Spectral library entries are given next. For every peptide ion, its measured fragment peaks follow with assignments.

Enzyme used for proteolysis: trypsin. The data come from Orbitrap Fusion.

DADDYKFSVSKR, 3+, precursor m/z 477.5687
> [129.102,26%]
> [136.075,12%] [Imm-Y]
> [141.066,10%]
> [142.050,1%]
> [159.076,74%] [a2]
> [173.425,2%]
> [175.119,12%] [y1]
> [187.071,26%] [b2]
> [195.626,2%] [y3(2+)]
> [216.135,1%] [SK internal]
> [231.061,3%] [DD internal]
> [245.161,2%] [y4(2+)]
> [251.103,2%]
> [267.061,1%]
> [284.088,1%] [b3-H2O]
> [288.677,3%] [y5(2+)]
> [292.165,7%] [YK internal]
> [302.098,6%] [b3]
> [303.214,3%] [y2]
> [338.862,2%]
> [362.212,4%] [y6(2+)]
> [390.246,25%] [y3]
> [394.124,2%] [DDY internal]
> [409.873,1%]
> [415.547,6%] [y10(3+)]
> [417.125,3%] [b4]
> [417.252,1%] [y7-H2O(2+)]
> [417.746,2%] [y7-NH3(2+)]
> [426.259,16%] [y7(2+)]
> [433.222,2%]
> [439.227,11%] [y11(3+)]
> [439.895,3%]
> [442.553,2%]
> [451.886,2%]
> [465.890,1%]
> [471.565,6%] [precursor-H2O(3+)]
> [489.314,12%] [y4]
> [504.209,2%]
> [507.790,40%] [y8(2+)]
> [552.192,1%] [a5]
> [556.297,3%] [y9-H2O(2+)]
> [558.336,2%] [y5-H2O]
> [565.303,30%] [y9(2+)]
> [576.346,34%] [y5]
> [580.187,2%] [b5]
> [605.303,1%]
> [613.811,10%] [y10-H2O(2+)]
> [622.817,100%] [y10(2+)]
> [641.296,2%]
> [649.329,2%] [y11-H2O(2+)]
> [651.278,2%]
> [658.335,11%] [y11(2+)]
> [663.327,5%]
> [669.287,4%]
> [705.405,3%] [y6-H2O]
> [706.389,2%] [y6-NH3]
> [723.413,62%] [y6]
> [756.318,1%]
> [837.356,2%]
> [851.508,11%] [y7]
> [855.359,2%] [b7]
> [924.370,3%] [b8-H2O]
> [942.384,3%] [b8]
> [1014.564,2%] [y8]
Reliability: 99%

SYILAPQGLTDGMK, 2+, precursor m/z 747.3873
> [129.102,6%] [y1-H2O]
> [130.086,2%] [y1-NH3]
> [136.075,6%] [Imm-Y]
> [147.112,3%] [y1]
> [157.133,3%] [LA-CO internal]
> [185.128,3%] [LA internal]
> [187.144,5%] [LT-CO internal]
> [199.180,4%] [IL-CO internal]
> [215.138,3%] [LT internal]
> [223.107,20%] [a2]
> [226.118,2%] [PQ internal]
> [227.175,5%] [IL internal]
> [251.102,35%] [b2]
> [254.150,2%]
> [272.168,3%]
> [298.213,2%] [ILA internal]
> [302.186,5%]
> [304.128,4%]
> [319.165,3%]
> [322.139,3%]
> [330.181,3%]
> [335.175,3%] [y3]
> [346.177,4%] [b3-H2O]
> [364.187,37%] [b3]
> [389.219,2%]
> [390.203,3%]
> [407.230,5%]
> [417.214,6%]
> [435.224,9%]
> [449.276,2%] [a4]
> [459.261,3%] [b4-H2O]
> [473.738,15%] [y9(2+)]
> [477.271,10%] [b4]
> [502.297,2%]
> [503.287,3%]
> [509.257,4%] [y10(2+)]
> [520.311,7%] [a5]
> [530.298,4%] [b5-H2O]
> [548.308,6%] [b5]
> [551.250,5%] [y5]
> [612.300,7%] [PQGLTD internal]
> [631.313,2%]
> [657.826,5%]
> [664.332,2%] [y6]
> [694.356,10%]
> [695.347,5%]
> [712.084,2%]
> [721.354,9%] [y7]
> [742.392,3%]
> [800.367,2%]
> [832.396,3%]
> [849.419,2%] [y8]
> [870.428,2%]
> [873.401,2%]
> [873.880,2%]
> [928.461,5%] [y9-H2O]
> [946.467,100%] [y9]
> [969.500,2%]
> [1017.503,30%] [y10]
> [1058.528,9%]
> [1130.586,21%] [y11]
> [1243.665,3%] [y12]
> [1244.653,2%]
> [1314.648,7%]
Reliability: 99%